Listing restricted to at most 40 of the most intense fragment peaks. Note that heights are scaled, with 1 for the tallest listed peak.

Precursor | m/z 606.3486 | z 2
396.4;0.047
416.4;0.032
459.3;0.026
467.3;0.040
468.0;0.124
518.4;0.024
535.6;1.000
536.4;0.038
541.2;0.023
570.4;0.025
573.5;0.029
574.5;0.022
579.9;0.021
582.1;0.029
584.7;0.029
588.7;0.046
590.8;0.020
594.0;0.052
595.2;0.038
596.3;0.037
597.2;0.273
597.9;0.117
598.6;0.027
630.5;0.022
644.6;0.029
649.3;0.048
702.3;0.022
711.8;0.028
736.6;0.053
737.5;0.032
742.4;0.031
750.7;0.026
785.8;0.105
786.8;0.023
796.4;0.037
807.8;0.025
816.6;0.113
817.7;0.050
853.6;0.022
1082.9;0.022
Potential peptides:
1. AAPGVWTLGLAR (prob. 99%)
Modified residues: none
Elemental formula: C56H90N16O14
Calculated mass: 1210.6822 Da
Share of listed intensity explained: 57%
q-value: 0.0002
Source protein: Glycosyltransferase in CAZY family GT24 (GT24A1, D8T892)
Protein's organism: Selaginella moellendorffii
Measured neutral mass: 1210.683 Da
What each peak is: 396.4 [b5+]; 416.4 [y4+]; 535.6 [y10++]; 597.2 [parent-H2O++]; 630.5 [y6+]; 796.4 [b8+]; 816.6 [y7+]; 817.7 [y7+ 13C]; 853.6 [b9+]

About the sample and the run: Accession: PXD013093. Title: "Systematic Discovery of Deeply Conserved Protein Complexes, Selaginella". The material is from Selaginella moellendorffii. Sample conditions: run type: fraction series; material: green tissue; extract: native protein extract, size exclusion chromatography; fraction: SEC fraction 04. enzyme=trypsin. MS/MS acquired on Orbitrap Fusion Lumos. Low-resolution MS/MS; allow 0.5 m/z on fragment masses.